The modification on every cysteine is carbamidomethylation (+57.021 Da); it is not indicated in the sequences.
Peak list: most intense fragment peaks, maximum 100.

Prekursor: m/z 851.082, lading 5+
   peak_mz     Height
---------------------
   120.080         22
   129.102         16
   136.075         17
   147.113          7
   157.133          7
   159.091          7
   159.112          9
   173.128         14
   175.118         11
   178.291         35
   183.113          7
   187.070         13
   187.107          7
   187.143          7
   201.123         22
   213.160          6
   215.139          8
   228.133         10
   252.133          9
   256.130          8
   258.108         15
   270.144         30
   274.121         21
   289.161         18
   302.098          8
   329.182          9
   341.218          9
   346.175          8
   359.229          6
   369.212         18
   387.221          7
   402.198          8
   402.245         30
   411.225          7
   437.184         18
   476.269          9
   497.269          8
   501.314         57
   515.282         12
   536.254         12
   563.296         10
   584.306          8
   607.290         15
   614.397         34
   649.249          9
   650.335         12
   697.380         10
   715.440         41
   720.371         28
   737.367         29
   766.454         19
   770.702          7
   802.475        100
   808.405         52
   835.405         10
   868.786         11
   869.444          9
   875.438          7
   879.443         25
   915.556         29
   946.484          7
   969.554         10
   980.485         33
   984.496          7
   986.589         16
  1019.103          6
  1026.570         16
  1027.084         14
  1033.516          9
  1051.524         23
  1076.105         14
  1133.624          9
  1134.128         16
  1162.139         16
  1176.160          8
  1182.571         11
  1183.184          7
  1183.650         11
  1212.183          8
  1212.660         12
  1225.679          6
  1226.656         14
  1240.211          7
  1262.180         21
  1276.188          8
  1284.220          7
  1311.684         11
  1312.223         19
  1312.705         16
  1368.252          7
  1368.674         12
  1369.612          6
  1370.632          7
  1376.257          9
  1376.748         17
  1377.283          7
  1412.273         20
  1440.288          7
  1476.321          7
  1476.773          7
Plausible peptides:
1. ISSVQSIVPALEIANAHRKPLVIIAEDVDGEALSTLVLNR - 90%
Elemental formula: C188H320N52O59
Theoretical neutral mass: 4250.3638 Da
Explained intensity: 35%
Source protein: 60 kDa heat shock protein, mitochondrial (Hspd1, P63038)
Protein positions: 251-290
Protein's organism: Mus musculus
Order not fixed by the main ion series: I1-S2, S3-V4, S6-E31
Annotated peaks:
ion	m/z
y1+	175.118
y2+	289.161
y3+	402.245
y4+	501.314
y5+	614.397
y6+	715.440
y7+	802.475
y8+	915.556
y9+	986.589
b2+	201.123
b4+	387.221
b5+	515.282
b2-H2O+	183.113
b3-H2O+	270.144
b4-H2O+	369.212
b5-H2O+	497.269
b6-H2O+	584.306
b7-H2O+	697.380
a2+	173.128
a4+	359.229
int. GEA	258.108
int. DGE	302.098
int. QSI	329.182
int. SSVQ	402.198
int. PALE	411.225
Likely interfering peptide: LCYVALDFEQEMATAASSSSLEK [z=3] - y1+ 147.113, b2+ 274.121, b3+ 437.184, y4+ 476.269, b4+ 536.254, b5+ 607.290, y6+ 650.335, b6+ 720.371, y7+ 737.367, y8+ 808.405, y9+ 879.443, y10+ 980.485, y11+ 1051.524, y12+ 1182.571

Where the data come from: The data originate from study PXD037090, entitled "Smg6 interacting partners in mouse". Source species: Mus musculus. Recorded for this sample: material: chromatoid body from testis; genotype: Smg6 germ-cell conditional knockout (Ngn3-Cre); extract: DDX4 immunoprecipitation (chromatoid body isolation). Protein cleavage by trypsin. The instrument in this experiment was LTQ Orbitrap Elite; ions were fragmented by HCD.